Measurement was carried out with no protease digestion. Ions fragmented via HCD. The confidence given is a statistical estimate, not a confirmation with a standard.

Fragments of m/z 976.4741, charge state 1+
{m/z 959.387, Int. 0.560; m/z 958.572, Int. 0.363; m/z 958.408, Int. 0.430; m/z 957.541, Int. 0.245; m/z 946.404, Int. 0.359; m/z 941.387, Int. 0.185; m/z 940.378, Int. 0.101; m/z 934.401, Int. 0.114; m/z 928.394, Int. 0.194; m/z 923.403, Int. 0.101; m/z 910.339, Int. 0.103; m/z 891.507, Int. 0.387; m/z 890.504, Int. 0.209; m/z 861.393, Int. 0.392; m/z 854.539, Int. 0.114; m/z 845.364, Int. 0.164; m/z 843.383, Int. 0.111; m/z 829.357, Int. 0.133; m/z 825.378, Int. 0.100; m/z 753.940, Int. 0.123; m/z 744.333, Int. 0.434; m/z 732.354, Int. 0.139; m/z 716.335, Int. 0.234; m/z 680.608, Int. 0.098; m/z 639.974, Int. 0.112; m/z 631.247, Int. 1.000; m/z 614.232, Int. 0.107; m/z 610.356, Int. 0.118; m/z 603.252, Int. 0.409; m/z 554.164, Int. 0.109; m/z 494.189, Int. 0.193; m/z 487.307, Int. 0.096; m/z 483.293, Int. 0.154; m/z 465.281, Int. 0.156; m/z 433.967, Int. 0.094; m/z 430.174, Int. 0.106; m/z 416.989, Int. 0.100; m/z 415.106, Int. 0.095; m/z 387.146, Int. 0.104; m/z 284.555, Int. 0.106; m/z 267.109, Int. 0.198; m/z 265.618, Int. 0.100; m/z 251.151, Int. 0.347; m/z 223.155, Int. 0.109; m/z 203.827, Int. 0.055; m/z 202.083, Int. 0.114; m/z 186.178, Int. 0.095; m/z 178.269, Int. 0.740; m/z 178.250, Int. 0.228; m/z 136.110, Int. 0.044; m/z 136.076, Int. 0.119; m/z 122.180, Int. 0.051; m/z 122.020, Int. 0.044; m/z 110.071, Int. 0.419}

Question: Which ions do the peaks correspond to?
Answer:
  110.071 immonium H
  136.076 immonium Y
  202.083 b2
  430.174 int YEH
  465.281 y4-H2O
  483.293 y4
  494.189 b4
  603.252 a5
  631.247 b5
  716.335 a6
  744.333 b6

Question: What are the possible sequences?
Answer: NSYEHLTL
Confidence: 95%
Also possible: none found

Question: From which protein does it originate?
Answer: Centromere protein F (CENPF, P49454), residues 1388 to 1395.

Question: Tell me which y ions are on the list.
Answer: y4.